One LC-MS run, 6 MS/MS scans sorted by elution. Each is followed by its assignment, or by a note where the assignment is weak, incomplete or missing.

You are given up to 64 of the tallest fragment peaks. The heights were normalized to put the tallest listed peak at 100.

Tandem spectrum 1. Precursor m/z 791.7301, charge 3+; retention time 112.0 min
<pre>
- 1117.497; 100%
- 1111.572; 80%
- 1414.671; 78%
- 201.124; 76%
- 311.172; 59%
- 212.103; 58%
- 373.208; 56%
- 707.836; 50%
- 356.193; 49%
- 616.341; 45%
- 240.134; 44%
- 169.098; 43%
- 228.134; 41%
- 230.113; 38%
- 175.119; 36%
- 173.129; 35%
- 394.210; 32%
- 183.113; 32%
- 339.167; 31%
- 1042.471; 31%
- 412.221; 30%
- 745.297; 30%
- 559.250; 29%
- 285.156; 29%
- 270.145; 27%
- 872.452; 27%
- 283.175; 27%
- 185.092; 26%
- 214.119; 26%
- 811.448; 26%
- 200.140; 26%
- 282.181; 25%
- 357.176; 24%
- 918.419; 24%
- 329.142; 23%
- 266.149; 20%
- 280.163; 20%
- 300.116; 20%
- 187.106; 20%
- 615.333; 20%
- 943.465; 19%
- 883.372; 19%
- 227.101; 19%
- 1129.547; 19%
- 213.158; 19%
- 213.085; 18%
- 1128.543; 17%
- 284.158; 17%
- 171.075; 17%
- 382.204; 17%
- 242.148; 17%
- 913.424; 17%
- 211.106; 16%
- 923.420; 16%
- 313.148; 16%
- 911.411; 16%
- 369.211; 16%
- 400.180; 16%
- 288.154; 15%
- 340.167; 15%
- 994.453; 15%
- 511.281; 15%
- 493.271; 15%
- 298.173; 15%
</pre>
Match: AASVTVISTEPSLPHSMYEPEK - 60%; alternatively something unlisted - 40%
Neutral mass: 2372.168 Da
Assigned peaks:
<pre>
- 1117.497; 100% <y9>
- 1111.572; 80% <?>
- 1414.671; 78% <y12>
- 201.124; 76% <?>
- 311.172; 59% <b4-H2O>
- 212.103; 58% <b3-H2O>
- 373.208; 56% <y3>
- 707.836; 50% <y12(2+)>
- 356.193; 49% <?>
- 616.341; 45% <?>
- 240.134; 44% <?>
- 169.098; 43% <?>
- 228.134; 41% <?>
- 230.113; 38% <b3>
- 175.119; 36% <?>
- 173.129; 35% <?>
- 394.210; 32% <?>
- 183.113; 32% <?>
- 339.167; 31% <?>
- 1042.471; 31% <?>
- 412.221; 30% <b5-H2O>
- 745.297; 30% <internal-PHSMYE>
- 559.250; 29% <y9(2+)>
- 285.156; 29% <?>
- 270.145; 27% <internal-SVT-H2O>
- 872.452; 27% <?>
- 283.175; 27% <?>
- 185.092; 26% <?>
- 214.119; 26% <?>
- 811.448; 26% <?>
- 200.140; 26% <?>
- 282.181; 25% <?>
- 357.176; 24% <?>
- 918.419; 24% <?>
- 329.142; 23% <?>
- 266.149; 20% <?>
- 280.163; 20% <internal-PSL-H2O>
- 300.116; 20% <?>
- 187.106; 20% <y3(2+)>
- 615.333; 20% <?>
- 943.465; 19% <?>
- 883.372; 19% <?>
- 227.101; 19% <?>
- 1129.547; 19% <?>
- 213.158; 19% <?>
- 213.085; 18% <?>
- 1128.543; 17% <?>
- 284.158; 17% <?>
- 171.075; 17% <?>
- 382.204; 17% <?>
- 242.148; 17% <?>
- 913.424; 17% <?>
- 211.106; 16% <?>
- 923.420; 16% <?>
- 313.148; 16% <?>
- 911.411; 16% <?>
- 369.211; 16% <?>
- 400.180; 16% <?>
- 288.154; 15% <internal-SVT>
- 340.167; 15% <?>
- 994.453; 15% <?>
- 511.281; 15% <b6-H2O>
- 493.271; 15% <?>
- 298.173; 15% <internal-PSL>
</pre>

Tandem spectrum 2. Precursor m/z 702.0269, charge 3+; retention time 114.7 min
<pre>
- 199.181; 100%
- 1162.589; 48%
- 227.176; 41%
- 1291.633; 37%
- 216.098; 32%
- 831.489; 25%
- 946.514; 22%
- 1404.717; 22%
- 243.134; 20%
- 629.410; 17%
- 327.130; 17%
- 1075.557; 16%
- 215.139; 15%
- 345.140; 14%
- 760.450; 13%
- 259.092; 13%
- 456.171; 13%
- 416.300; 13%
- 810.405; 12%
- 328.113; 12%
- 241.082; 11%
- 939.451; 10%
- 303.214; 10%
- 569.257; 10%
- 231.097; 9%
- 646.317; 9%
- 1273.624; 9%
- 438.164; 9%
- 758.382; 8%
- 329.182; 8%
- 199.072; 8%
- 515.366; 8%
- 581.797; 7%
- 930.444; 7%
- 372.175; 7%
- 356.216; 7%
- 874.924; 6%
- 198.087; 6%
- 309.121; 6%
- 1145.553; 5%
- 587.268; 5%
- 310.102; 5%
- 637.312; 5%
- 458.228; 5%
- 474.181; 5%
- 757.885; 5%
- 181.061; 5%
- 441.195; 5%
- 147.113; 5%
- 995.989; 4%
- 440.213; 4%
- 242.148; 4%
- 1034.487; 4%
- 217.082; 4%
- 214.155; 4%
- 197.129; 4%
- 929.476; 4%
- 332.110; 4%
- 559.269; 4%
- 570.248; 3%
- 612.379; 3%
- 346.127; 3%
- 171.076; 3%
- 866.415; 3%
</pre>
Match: LLEESQLESEDAMNVLRK - 99%
Monoisotopic mass: 2103.0518 Da; Mass error: +3.4 ppm; Source protein: Paramyosin (unc-15, P10567); Neutral mass: 2103.059 Da
Assigned peaks:
<pre>
- 199.181; 100% <a2>
- 1162.589; 48% <y10>
- 227.176; 41% <b2>
- 1291.633; 37% <y11>
- 216.098; 32% <internal-SQ>
- 831.489; 25% <y7>
- 946.514; 22% <y8>
- 1404.717; 22% <y12>
- 243.134; 20% <internal-LE>
- 629.410; 17% <y5>
- 327.130; 17% <internal-ESQ-H2O>
- 1075.557; 16% <y9>
- 215.139; 15% <internal-LE-CO>
- 345.140; 14% <internal-ESQ>
- 760.450; 13% <y6>
- 259.092; 13% <internal-EE>
- 456.171; 13% <?>
- 416.300; 13% <y3>
- 810.405; 12% <y14(2+)>
- 328.113; 12% <internal-EES-H2O>
- 241.082; 11% <internal-EE-H2O>
- 939.451; 10% <y16(2+)>
- 303.214; 10% <y2>
- 569.257; 10% <?>
- 231.097; 9% <internal-EE-CO>
- 646.317; 9% <y11(2+)>
- 1273.624; 9% <y11-H2O>
- 438.164; 9% <?>
- 758.382; 8% <y13-NH3(2+)>
- 329.182; 8% <internal-SQL>
- 199.072; 8% <internal-ES-H2O>
- 515.366; 8% <y4>
- 581.797; 7% <y10(2+)>
- 930.444; 7% <y16-H2O(2+)>
- 372.175; 7% <internal-LEE>
- 356.216; 7% <b3>
- 874.924; 6% <y15(2+)>
- 198.087; 6% <internal-SQ-H2O>
- 309.121; 6% <?>
- 1145.553; 5% <y10-NH3>
- 587.268; 5% <?>
- 310.102; 5% <?>
- 637.312; 5% <y11-H2O(2+)>
- 458.228; 5% <internal-ESQL>
- 474.181; 5% <internal-EESQ>
- 757.885; 5% <y13-H2O(2+)>
- 181.061; 5% <?>
- 441.195; 5% <?>
- 147.113; 5% <y1>
- 995.989; 4% <y17(2+)>
- 440.213; 4% <?>
- 242.148; 4% <internal-QL>
- 1034.487; 4% <?>
- 217.082; 4% <internal-ES>
- 214.155; 4% <internal-QL-CO>
- 197.129; 4% <?>
- 929.476; 4% <?>
- 332.110; 4% <internal-SED>
- 559.269; 4% <?>
- 570.248; 3% <?>
- 612.379; 3% <y5-NH3>
- 346.127; 3% <internal-EES>
- 171.076; 3% <?>
- 866.415; 3% <y15-NH3(2+)>
</pre>

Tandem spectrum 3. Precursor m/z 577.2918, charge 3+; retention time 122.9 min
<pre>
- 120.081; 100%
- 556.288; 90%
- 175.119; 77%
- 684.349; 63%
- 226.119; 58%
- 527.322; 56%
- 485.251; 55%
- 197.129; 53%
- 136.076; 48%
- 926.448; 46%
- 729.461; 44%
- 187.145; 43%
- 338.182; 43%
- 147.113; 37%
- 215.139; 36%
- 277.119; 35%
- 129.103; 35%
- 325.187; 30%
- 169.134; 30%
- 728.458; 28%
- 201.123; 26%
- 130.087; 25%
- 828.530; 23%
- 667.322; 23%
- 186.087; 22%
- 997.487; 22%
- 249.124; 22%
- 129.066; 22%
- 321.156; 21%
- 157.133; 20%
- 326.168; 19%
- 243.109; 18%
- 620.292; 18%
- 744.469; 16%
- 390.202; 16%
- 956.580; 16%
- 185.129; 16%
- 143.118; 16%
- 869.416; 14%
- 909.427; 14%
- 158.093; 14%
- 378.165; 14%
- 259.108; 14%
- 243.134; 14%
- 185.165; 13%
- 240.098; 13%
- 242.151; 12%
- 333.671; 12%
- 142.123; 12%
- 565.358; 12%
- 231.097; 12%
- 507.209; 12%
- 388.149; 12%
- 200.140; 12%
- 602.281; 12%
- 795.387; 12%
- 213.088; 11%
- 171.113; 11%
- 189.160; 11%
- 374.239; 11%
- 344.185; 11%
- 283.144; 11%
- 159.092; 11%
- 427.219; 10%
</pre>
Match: LTEFELAGGQQAFYR - 99%
Monoisotopic mass: 1728.8471 Da; Mass error: +3.7 ppm; Source protein: NADH dehydrogenase [ubiquinone] 1 alpha subcomplex subunit 9, mitochondrial (nduf-9, Q9N3H3); Neutral mass: 1728.854 Da
Assigned peaks:
<pre>
- 120.081; 100% <imm F>
- 556.288; 90% <y4>
- 175.119; 77% <y1>
- 684.349; 63% <y5>
- 226.119; 58% <?>
- 527.322; 56% <?>
- 485.251; 55% <y3>
- 197.129; 53% <b2-H2O>
- 136.076; 48% <imm Y>
- 926.448; 46% <y8>
- 729.461; 44% <?>
- 187.145; 43% <a2>
- 338.182; 43% <y2>
- 147.113; 37% <?>
- 215.139; 36% <b2>
- 277.119; 35% <internal-EF>
- 129.103; 35% <?>
- 325.187; 30% <?>
- 169.134; 30% <?>
- 728.458; 28% <?>
- 201.123; 26% <?>
- 130.087; 25% <?>
- 828.530; 23% <?>
- 667.322; 23% <y5-NH3>
- 186.087; 22% <internal-GQ>
- 997.487; 22% <y9>
- 249.124; 22% <internal-EF-CO>
- 129.066; 22% <internal-AG>
- 321.156; 21% <y2-NH3>
- 157.133; 20% <internal-LA-CO>
- 326.168; 19% <b3-H2O>
- 243.109; 18% <internal-GGQ>
- 620.292; 18% <b5>
- 744.469; 16% <?>
- 390.202; 16% <internal-FEL>
- 956.580; 16% <?>
- 185.129; 16% <internal-LA>
- 143.118; 16% <?>
- 869.416; 14% <?>
- 909.427; 14% <y8-NH3>
- 158.093; 14% <y1-NH3>
- 378.165; 14% <internal-TEF>
- 259.108; 14% <internal-EF-H2O>
- 243.134; 14% <internal-EL>
- 185.165; 13% <?>
- 240.098; 13% <?>
- 242.151; 12% <internal-LAG>
- 333.671; 12% <?>
- 142.123; 12% <?>
- 565.358; 12% <?>
- 231.097; 12% <internal-TE>
- 507.209; 12% <internal-TEFE>
- 388.149; 12% <?>
- 200.140; 12% <?>
- 602.281; 12% <b5-H2O>
- 795.387; 12% <?>
- 213.088; 11% <internal-TE-H2O>
- 171.113; 11% <?>
- 189.160; 11% <?>
- 374.239; 11% <?>
- 344.185; 11% <b3>
- 283.144; 11% <?>
- 159.092; 11% <?>
- 427.219; 10% <?>
</pre>

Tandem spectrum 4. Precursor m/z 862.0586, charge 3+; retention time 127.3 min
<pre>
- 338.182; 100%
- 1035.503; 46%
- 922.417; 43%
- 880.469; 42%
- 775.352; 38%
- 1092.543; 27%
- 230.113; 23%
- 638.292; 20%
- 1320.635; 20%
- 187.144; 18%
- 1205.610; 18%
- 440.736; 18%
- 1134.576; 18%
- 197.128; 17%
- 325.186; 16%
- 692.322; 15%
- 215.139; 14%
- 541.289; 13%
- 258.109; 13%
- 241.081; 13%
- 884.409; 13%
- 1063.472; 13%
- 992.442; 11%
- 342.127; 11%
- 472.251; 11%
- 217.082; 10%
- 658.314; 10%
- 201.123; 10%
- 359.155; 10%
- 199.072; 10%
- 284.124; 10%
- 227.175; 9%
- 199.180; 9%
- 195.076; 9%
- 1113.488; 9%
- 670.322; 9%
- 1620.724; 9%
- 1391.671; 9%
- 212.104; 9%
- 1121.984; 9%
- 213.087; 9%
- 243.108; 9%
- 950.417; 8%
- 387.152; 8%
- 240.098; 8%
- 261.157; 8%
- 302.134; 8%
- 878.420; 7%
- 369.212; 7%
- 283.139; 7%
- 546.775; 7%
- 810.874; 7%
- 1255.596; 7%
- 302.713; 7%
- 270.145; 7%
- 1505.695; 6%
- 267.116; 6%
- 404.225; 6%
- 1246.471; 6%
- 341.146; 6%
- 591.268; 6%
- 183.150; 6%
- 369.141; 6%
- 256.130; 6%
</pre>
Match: ITQEESEFDNADAVLFHNADYR - 99%
Monoisotopic mass: 2583.1514 Da; Mass error: +1.0 ppm; Source protein: Alpha-(1,3)-fucosyltransferase fut-6 (fut-6, G5EEE1); Neutral mass: 2583.154 Da
Assigned peaks:
<pre>
- 338.182; 100% <y2>
- 1035.503; 46% <y8>
- 922.417; 43% <y7>
- 880.469; 42% <?>
- 775.352; 38% <y6>
- 1092.543; 27% <?>
- 230.113; 23% <internal-TQ>
- 638.292; 20% <y5>
- 1320.635; 20% <y11>
- 187.144; 18% <a2>
- 1205.610; 18% <y10>
- 440.736; 18% <?>
- 1134.576; 18% <y9>
- 197.128; 17% <b2-H2O>
- 325.186; 16% <b3-H2O>
- 692.322; 15% <?>
- 215.139; 14% <b2>
- 541.289; 13% <?>
- 258.109; 13% <internal-QE>
- 241.081; 13% <?>
- 884.409; 13% <y15(2+)>
- 1063.472; 13% <?>
- 992.442; 11% <y17(2+)>
- 342.127; 11% <?>
- 472.251; 11% <?>
- 217.082; 10% <internal-ES>
- 658.314; 10% <?>
- 201.123; 10% <?>
- 359.155; 10% <internal-TQE>
- 199.072; 10% <internal-ES-H2O>
- 284.124; 10% <?>
- 227.175; 9% <?>
- 199.180; 9% <?>
- 195.076; 9% <?>
- 1113.488; 9% <?>
- 670.322; 9% <?>
- 1620.724; 9% <y14>
- 1391.671; 9% <y12>
- 212.104; 9% <internal-TQ-H2O>
- 1121.984; 9% <?>
- 213.087; 9% <?>
- 243.108; 9% <?>
- 950.417; 8% <?>
- 387.152; 8% <internal-QEE>
- 240.098; 8% <internal-QE-H2O>
- 261.157; 8% <?>
- 302.134; 8% <?>
- 878.420; 7% <?>
- 369.212; 7% <?>
- 283.139; 7% <?>
- 546.775; 7% <?>
- 810.874; 7% <y14(2+)>
- 1255.596; 7% <?>
- 302.713; 7% <?>
- 270.145; 7% <?>
- 1505.695; 6% <?>
- 267.116; 6% <?>
- 404.225; 6% <?>
- 1246.471; 6% <?>
- 341.146; 6% <internal-TQE-H2O>
- 591.268; 6% <?>
- 183.150; 6% <?>
- 369.141; 6% <internal-QEE-H2O>
- 256.130; 6% <?>
</pre>

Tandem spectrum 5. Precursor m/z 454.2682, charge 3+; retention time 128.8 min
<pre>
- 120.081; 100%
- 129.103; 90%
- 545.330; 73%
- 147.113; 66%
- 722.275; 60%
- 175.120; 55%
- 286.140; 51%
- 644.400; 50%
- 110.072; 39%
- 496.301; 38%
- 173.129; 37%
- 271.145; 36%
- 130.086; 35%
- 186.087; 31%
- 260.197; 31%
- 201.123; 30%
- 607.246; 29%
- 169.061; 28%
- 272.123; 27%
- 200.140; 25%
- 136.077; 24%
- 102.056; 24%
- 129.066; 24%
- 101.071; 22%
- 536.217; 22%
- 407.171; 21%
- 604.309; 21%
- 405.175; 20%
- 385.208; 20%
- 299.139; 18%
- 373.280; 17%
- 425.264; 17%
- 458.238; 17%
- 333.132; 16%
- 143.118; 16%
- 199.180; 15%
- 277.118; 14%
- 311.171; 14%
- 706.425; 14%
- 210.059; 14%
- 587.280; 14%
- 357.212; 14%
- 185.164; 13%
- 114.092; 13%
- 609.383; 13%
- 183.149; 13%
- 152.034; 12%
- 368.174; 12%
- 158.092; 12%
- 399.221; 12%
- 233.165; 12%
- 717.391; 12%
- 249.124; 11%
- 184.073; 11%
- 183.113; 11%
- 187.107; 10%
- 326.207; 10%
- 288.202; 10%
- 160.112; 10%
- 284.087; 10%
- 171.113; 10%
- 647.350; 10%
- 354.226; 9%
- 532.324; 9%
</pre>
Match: AKFEQIVGDLIK - 99%
Monoisotopic mass: 1359.7762 Da; Mass error: +4.8 ppm; Source protein: Heat shock protein hsp-6 (hsp-6, P11141); Neutral mass: 1359.783 Da
Assigned peaks:
<pre>
- 120.081; 100% <imm F>
- 129.103; 90% <y1-H2O>
- 545.330; 73% <y5>
- 147.113; 66% <y1>
- 722.275; 60% <?>
- 175.120; 55% <?>
- 286.140; 51% <internal-GDL>
- 644.400; 50% <y6>
- 110.072; 39% <?>
- 496.301; 38% <?>
- 173.129; 37% <?>
- 271.145; 36% <?>
- 130.086; 35% <y1-NH3>
- 186.087; 31% <?>
- 260.197; 31% <y2>
- 201.123; 30% <?>
- 607.246; 29% <?>
- 169.061; 28% <?>
- 272.123; 27% <internal-VGD>
- 200.140; 25% <b2>
- 136.077; 24% <?>
- 102.056; 24% <imm E>
- 129.066; 24% <?>
- 101.071; 22% <imm Q>
- 536.217; 22% <?>
- 407.171; 21% <?>
- 604.309; 21% <b5>
- 405.175; 20% <internal-FEQ>
- 385.208; 20% <internal-IVGD>
- 299.139; 18% <?>
- 373.280; 17% <y3>
- 425.264; 17% <?>
- 458.238; 17% <b4-H2O>
- 333.132; 16% <?>
- 143.118; 16% <?>
- 199.180; 15% <?>
- 277.118; 14% <?>
- 311.171; 14% <?>
- 706.425; 14% <?>
- 210.059; 14% <?>
- 587.280; 14% <b5-NH3>
- 357.212; 14% <?>
- 185.164; 13% <?>
- 114.092; 13% <?>
- 609.383; 13% <?>
- 183.149; 13% <?>
- 152.034; 12% <?>
- 368.174; 12% <?>
- 158.092; 12% <?>
- 399.221; 12% <internal-GDLI>
- 233.165; 12% <?>
- 717.391; 12% <b6>
- 249.124; 11% <?>
- 184.073; 11% <?>
- 183.113; 11% <b2-NH3>
- 187.107; 10% <?>
- 326.207; 10% <?>
- 288.202; 10% <?>
- 160.112; 10% <?>
- 284.087; 10% <?>
- 171.113; 10% <?>
- 647.350; 10% <?>
- 354.226; 9% <?>
- 532.324; 9% <?>
</pre>

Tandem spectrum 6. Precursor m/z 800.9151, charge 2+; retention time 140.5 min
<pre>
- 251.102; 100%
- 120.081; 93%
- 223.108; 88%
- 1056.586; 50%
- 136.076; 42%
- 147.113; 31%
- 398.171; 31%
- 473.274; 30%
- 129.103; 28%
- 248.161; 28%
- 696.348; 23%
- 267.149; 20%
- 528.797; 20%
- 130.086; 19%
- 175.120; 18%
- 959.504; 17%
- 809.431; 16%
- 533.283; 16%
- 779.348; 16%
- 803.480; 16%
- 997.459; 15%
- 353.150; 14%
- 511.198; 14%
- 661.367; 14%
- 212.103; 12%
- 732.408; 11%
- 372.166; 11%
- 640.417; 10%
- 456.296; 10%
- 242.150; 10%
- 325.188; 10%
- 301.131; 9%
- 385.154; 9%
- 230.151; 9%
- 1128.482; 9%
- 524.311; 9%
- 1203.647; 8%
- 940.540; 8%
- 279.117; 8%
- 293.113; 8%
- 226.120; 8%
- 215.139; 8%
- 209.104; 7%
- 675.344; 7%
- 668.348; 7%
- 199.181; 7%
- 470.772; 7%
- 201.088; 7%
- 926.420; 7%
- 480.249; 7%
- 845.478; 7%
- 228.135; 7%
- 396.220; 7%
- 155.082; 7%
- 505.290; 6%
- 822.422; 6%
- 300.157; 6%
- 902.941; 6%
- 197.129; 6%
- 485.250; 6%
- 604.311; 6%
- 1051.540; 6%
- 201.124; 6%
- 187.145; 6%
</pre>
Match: SYFFPNLAHYITK - 99%
Monoisotopic mass: 1599.8086 Da; Mass error: +4.4 ppm; Source protein: Guanyl-specific ribonuclease pgl-1 (pgl-1, Q9TZQ3); Neutral mass: 1599.816 Da
Assigned peaks:
<pre>
- 251.102; 100% <b2>
- 120.081; 93% <imm F>
- 223.108; 88% <a2>
- 1056.586; 50% <y9>
- 136.076; 42% <imm Y>
- 147.113; 31% <y1>
- 398.171; 31% <b3>
- 473.274; 30% <?>
- 129.103; 28% <y1-H2O>
- 248.161; 28% <y2>
- 696.348; 23% <internal-PNLAHY>
- 267.149; 20% <?>
- 528.797; 20% <y9(2+)>
- 130.086; 19% <y1-NH3>
- 175.120; 18% <?>
- 959.504; 17% <?>
- 809.431; 16% <?>
- 533.283; 16% <internal-PNLAH>
- 779.348; 16% <?>
- 803.480; 16% <?>
- 997.459; 15% <?>
- 353.150; 14% <?>
- 511.198; 14% <?>
- 661.367; 14% <y5>
- 212.103; 12% <internal-PN>
- 732.408; 11% <y6>
- 372.166; 11% <internal-AHY>
- 640.417; 10% <?>
- 456.296; 10% <?>
- 242.150; 10% <?>
- 325.188; 10% <internal-PNL>
- 301.131; 9% <internal-HY>
- 385.154; 9% <?>
- 230.151; 9% <y2-H2O>
- 1128.482; 9% <?>
- 524.311; 9% <y4>
- 1203.647; 8% <y10>
- 940.540; 8% <?>
- 279.117; 8% <?>
- 293.113; 8% <?>
- 226.120; 8% <?>
- 215.139; 8% <internal-IT>
- 209.104; 7% <internal-AH>
- 675.344; 7% <?>
- 668.348; 7% <?>
- 199.181; 7% <?>
- 470.772; 7% <?>
- 201.088; 7% <?>
- 926.420; 7% <?>
- 480.249; 7% <?>
- 845.478; 7% <?>
- 228.135; 7% <internal-NL>
- 396.220; 7% <?>
- 155.082; 7% <?>
- 505.290; 6% <?>
- 822.422; 6% <?>
- 300.157; 6% <?>
- 902.941; 6% <?>
- 197.129; 6% <internal-IT-H2O>
- 485.250; 6% <internal-LAHY>
- 604.311; 6% <?>
- 1051.540; 6% <?>
- 201.124; 6% <?>
- 187.145; 6% <internal-IT-CO>
</pre>

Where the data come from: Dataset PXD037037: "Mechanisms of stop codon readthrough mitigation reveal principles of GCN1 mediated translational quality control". Species listed for the study: Caenorhabditis elegans and Homo sapiens. Proteins were proteolysed with trypsin. The mass spectrometer used was Q Exactive HF, with HCD as the fragmentation method.